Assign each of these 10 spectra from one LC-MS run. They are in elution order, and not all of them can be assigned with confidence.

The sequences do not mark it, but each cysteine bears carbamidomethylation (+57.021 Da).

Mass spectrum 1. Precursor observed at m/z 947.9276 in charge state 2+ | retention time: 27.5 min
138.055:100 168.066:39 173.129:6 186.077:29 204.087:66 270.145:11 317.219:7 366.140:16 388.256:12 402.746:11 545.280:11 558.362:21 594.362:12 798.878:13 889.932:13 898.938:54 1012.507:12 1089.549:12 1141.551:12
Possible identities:
#1 SLS(ph)EEKEDHSDGLAGLK, favoured
#2 S(ph)LSEEKEDHSDGLAGLK, outside chance
Source protein: Microtubule-associated serine/threonine-protein kinase 2 (MAST2, Q6P0Q8)
Precursor neutral mass: 1893.841 Da
Interpreted peaks (best match): 173.13 a2, 270.15 b3-98, 317.22 y3, 388.26 y4, 558.36 y6, 798.88 y15-98^2, 898.94 parent-98^2, 1012.51 y10, 1141.55 y11

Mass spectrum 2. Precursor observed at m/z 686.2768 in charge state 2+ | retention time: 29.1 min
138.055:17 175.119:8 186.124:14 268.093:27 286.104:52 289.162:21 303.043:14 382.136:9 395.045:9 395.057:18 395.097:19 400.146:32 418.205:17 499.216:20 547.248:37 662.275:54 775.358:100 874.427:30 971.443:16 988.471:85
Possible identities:
#1 S(ph)SENVLDEEGGR, uncertain
#2 SS(ph)ENVLDEEGGR, uncertain
Source protein: Microtubule-associated serine/threonine-protein kinase 3 (MAST3, O60307)
Precursor neutral mass: 1370.539 Da
Interpreted peaks (best match): 175.12 y1, 286.10 b3-98, 289.16 y3, 400.15 b4-98, 418.21 y4, 499.22 b5-98, 547.25 y5, 662.28 y6, 775.36 y7, 874.43 y8, 971.44 y9-17, 988.47 y9

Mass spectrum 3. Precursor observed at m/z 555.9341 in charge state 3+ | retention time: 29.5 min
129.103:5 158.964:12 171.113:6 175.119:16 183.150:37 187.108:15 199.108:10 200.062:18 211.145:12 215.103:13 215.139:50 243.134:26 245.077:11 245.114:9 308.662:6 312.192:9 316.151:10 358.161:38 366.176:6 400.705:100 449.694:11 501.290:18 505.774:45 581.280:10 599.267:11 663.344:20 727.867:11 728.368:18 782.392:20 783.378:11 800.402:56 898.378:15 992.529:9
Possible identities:
#1 IEDVTPIPSDS(ph)TRR, favoured
#2 IEDVTPIPSDST(ph)RR, outside chance
Source protein: Small ribosomal subunit protein uS11 (RPS14, P62263)
Precursor neutral mass: 1664.780 Da
Interpreted peaks (best match): 171.11 internal-TP-28, 175.12 y1, 183.15 internal-PI-28, 187.11 internal-DV-28, 199.11 internal-TP, 211.15 internal-PI, 215.10 internal-DV, 215.14 a2, 243.13 b2, 245.08 internal-ED, 308.66 y5-98^2, 312.19 internal-TPI, 316.15 internal-DVT, 358.16 b3, 400.71 y7-98^2, 449.69 y7^2, 501.29 y4-98, 505.77 y9-98^2, 599.27 y4, 663.34 y12-98^2, 727.87 y13-98^2, 728.37 y13-98^2 isotope, 800.40 y7-98, 898.38 y7

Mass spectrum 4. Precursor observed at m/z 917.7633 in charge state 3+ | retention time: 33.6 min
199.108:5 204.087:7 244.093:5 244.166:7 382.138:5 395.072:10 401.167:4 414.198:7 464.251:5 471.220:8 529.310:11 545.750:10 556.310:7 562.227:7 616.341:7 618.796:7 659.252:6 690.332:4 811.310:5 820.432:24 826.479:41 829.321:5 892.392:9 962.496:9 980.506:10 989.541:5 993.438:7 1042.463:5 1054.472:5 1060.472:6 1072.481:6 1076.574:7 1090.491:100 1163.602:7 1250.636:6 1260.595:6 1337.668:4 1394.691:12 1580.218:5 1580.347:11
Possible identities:
#1 TLS(ph)PTPASATAPTSQGIPTSDEESTPK, favoured
#2 T(ph)LSPTPASATAPTSQGIPTSDEESTPK, outside chance
Source protein: Inner centromere protein (INCENP, Q9NQS7)
Precursor neutral mass: 2750.268 Da
Interpreted peaks (best match): 199.11 internal-PT, 244.17 y2, 382.14 b3, 401.17 internal-PTSD, 414.20 internal-PTSQ, 471.22 internal-PTSQG, 545.75 y10^2, 562.23 b5-18, 659.25 internal-PTSDEE, 690.33 y6, 892.39 y8, 980.51 b11-98, 993.44 y9, 1060.47 b11-18, 1072.48 y10-18, 1090.49 y10, 1260.60 y12

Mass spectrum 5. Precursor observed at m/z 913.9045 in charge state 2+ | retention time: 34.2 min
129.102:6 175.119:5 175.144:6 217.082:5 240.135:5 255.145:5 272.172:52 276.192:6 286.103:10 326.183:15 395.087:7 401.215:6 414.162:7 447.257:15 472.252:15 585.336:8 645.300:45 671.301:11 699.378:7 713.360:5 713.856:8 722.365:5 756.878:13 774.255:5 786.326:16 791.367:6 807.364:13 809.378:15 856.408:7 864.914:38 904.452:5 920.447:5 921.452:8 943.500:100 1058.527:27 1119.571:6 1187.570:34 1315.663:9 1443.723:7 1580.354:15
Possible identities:
#1 SES(ph)QKEDPFNIAEPR, secure
Cleavages seen: 12 of 14
Source protein: Zinc finger protein 281 (ZNF281, Q9Y2X9)
Precursor neutral mass: 1825.794 Da
Interpreted peaks: 175.12 y1, 217.08 b2, 255.15 y2-17, 272.17 y2, 286.10 b3-98, 401.22 y3, 414.16 b4-98, 472.25 y4, 585.34 y5, 671.30 b6-98, 699.38 y6, 713.36 y12-18^2, 713.86 y12-17^2, 722.37 y12^2, 756.88 y13-98^2, 786.33 b7-98, 864.91 parent-98^2, 943.50 y8, 1058.53 y9, 1187.57 y10, 1315.66 y11, 1443.72 y12

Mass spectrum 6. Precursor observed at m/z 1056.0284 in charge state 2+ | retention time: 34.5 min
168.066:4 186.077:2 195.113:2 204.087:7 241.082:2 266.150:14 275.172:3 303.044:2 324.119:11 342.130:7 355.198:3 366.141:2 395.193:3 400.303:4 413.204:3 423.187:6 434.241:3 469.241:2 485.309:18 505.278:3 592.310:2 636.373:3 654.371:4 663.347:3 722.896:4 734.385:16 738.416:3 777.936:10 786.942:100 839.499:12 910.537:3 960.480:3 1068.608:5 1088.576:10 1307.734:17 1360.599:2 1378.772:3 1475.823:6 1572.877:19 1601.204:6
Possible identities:
#1 (ac)-S(ph)ETVPPAPAASAAPEKPLAGK, probable
#2 (ac)-SET(ph)VPPAPAASAAPEKPLAGK, outside chance
Cleavages seen: 9 of 20
Source protein: Histone H1.1 (H1-1, Q02539)
Precursor neutral mass: 2110.042 Da
Interpreted peaks (best match): 195.11 internal-PP, 241.08 b2-98, 266.15 internal-PPA, 275.17 y3, 342.13 b3-98, 355.20 internal-PEK, 434.24 internal-PPAPA, 469.24 internal-PAASAA, 485.31 y5, 505.28 internal-PPAPAA, 636.37 internal-PEKPLA, 654.37 y14^2, 738.42 y16^2, 777.94 y17-18^2, 786.94 y17^2, 839.50 y8, 910.54 y9, 1068.61 y11, 1307.73 y14, 1378.77 y15, 1475.82 y16, 1572.88 y17

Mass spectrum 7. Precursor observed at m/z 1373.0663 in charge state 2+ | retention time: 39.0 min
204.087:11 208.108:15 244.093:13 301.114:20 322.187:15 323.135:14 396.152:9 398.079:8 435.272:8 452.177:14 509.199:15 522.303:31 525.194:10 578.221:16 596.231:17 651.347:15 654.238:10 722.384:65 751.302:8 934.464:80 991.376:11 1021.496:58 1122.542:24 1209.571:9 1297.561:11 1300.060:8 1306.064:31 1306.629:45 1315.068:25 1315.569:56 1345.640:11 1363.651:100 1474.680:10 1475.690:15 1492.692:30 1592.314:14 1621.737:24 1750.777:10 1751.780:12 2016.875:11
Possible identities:
#1 QPNEGSSS(ph)QEEEGPSTSPDAESLFR, uncertain
#2 QPNEGSS(ph)SQEEEGPSTSPDAESLFR, uncertain
Source protein: Melanoma-associated antigen 4 (MAGEA4, P43358)
Precursor neutral mass: 2744.118 Da
Interpreted peaks (best match): 208.11 b2-18, 244.09 internal-NE, 301.11 internal-NEG, 322.19 y2, 323.14 b3-17, 435.27 y3, 452.18 b4-17, 509.20 b5-17, 522.30 y4, 596.23 b6-17, 651.35 y5, 722.38 y6, 934.46 y8, 1021.50 y9, 1122.54 y10, 1209.57 y11, 1306.63 y12, 1345.64 y13-18, 1363.65 y13, 1474.68 y14-18, 1475.69 y14-18 isotope, 1492.69 y14, 1621.74 y15, 1750.78 y16, 1751.78 y16 isotope

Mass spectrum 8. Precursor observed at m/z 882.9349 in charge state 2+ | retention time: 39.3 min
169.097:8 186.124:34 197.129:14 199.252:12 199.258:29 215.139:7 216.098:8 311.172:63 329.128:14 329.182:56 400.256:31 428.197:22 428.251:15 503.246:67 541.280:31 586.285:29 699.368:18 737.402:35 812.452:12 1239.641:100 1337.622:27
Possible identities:
#1 LTNVPACVLIT(ph)PGDSK, probable
Cleavages seen: 4 of 15
Source protein: Proline-rich protein 11 (PRR11, Q96HE9)
Precursor neutral mass: 1763.855 Da
Interpreted peaks: 169.10 internal-PA, 197.13 b2-18, 215.14 b2, 216.10 internal-TN, 311.17 b3-18, 329.13 internal-PAC, 329.18 b3, 400.26 a4, 428.20 internal-VPAC, 428.25 b4, 503.25 y5, 541.28 internal-PACVL, 586.29 y6-98, 699.37 y7-98, 812.45 y8-98, 1239.64 y12-98, 1337.62 y12

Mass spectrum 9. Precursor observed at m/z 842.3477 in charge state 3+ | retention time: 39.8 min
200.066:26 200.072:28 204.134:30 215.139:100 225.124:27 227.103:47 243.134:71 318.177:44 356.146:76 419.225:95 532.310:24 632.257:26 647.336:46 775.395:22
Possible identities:
#1 ELYPEEFETDSS(ph)DQQDITNGK, uncertain
#2 ELYPEEFETDS(ph)SDQQDITNGK, uncertain
#3 ELYPEEFET(ph)DSSDQQDITNGK, outside chance
Source protein: Isoform 2 of Uncharacterized protein NKAPD1 (NKAPD1, Q6ZUT1-2)
Precursor neutral mass: 2524.021 Da
Interpreted peaks (best match): 204.13 y2, 215.14 a2, 225.12 b2-18, 227.10 internal-PE, 243.13 b2, 318.18 y3, 356.15 internal-PEE, 419.23 y4, 532.31 y5, 632.26 internal-PEEFE, 647.34 y6, 775.40 y7

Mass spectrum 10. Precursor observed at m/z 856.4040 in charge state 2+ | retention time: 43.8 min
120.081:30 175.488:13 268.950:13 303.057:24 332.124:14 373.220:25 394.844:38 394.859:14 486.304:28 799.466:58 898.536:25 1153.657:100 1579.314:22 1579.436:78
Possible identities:
#1 FDS(ph)EPSAVALELPTR, probable
Cleavages seen: 5 of 14
Source protein: Protein SON (SON, P18583)
Precursor neutral mass: 1710.793 Da
Interpreted peaks: 120.08 immonium F, 332.12 b3-98, 373.22 y3, 486.30 y4, 799.47 y7, 898.54 y8, 1153.66 y11

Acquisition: Origin (species): Homo sapiens. HA-RelA U2OS lysates; anti-HA magnetic bead IP, RapiGest elution, trypsin digestion, TiO2 phosphopeptide enrichment; nanoLC C18 80 min gradient on Q Exactive HF, DDA top 10. Sample conditions: strain: U2OS; material: cells; genotype: stable HA-RelA expression; treatment: etoposide; dose: 50 µM; time: 120 min; medium: DMEM with 10% FBS; extract: anti-HA RelA immunoprecipitation, TiO2 phosphopeptide enrichment. The enzyme used for digestion was trypsin. The mass spectrometer used was Q Exactive HF, with HCD as the fragmentation method.